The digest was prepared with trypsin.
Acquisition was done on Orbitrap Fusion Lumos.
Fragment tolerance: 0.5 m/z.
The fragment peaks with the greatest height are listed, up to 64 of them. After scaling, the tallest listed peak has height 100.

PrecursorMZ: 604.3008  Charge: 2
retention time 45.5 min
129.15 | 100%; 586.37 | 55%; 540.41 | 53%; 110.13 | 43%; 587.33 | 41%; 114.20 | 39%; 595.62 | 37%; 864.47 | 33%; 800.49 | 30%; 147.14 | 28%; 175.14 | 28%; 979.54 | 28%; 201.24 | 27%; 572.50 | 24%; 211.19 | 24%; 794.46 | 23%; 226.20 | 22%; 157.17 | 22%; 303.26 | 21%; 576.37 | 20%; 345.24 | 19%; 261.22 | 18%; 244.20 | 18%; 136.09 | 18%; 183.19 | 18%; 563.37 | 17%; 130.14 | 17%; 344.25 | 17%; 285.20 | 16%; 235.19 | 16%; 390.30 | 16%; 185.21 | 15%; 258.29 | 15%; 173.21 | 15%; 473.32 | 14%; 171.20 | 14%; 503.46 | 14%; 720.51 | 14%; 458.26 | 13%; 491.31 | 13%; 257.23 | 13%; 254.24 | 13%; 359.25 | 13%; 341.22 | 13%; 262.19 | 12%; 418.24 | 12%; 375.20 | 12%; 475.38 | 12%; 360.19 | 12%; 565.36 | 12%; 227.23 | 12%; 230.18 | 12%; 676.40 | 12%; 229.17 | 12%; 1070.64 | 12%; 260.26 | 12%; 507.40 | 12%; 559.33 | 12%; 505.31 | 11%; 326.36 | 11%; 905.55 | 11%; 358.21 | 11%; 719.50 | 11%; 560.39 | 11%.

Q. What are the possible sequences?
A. (+26.02)-TTDDLAFDKR
Match confidence: 0.90

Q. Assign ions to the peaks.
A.
- 157.17: y1-18
- 175.14: y1
- 201.24: a2
- 211.19: b2-18
- 229.17: b2
- 285.20: y2-18
- 303.26: y2
- 344.25: b3
- 418.24: y3
- 565.36: y4
- 595.62: p-18^2
- 864.47: y7
- 905.55: b8
- 979.54: y8

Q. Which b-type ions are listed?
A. b2, b3 and b8.

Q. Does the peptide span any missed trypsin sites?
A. missed=1; after K9.

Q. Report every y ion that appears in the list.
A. y1, y2, y3, y4, y7 and y8.

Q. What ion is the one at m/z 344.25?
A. The annotation at m/z 344.25 is b3, which stands for the first 3 residues (TTD), charge 1+.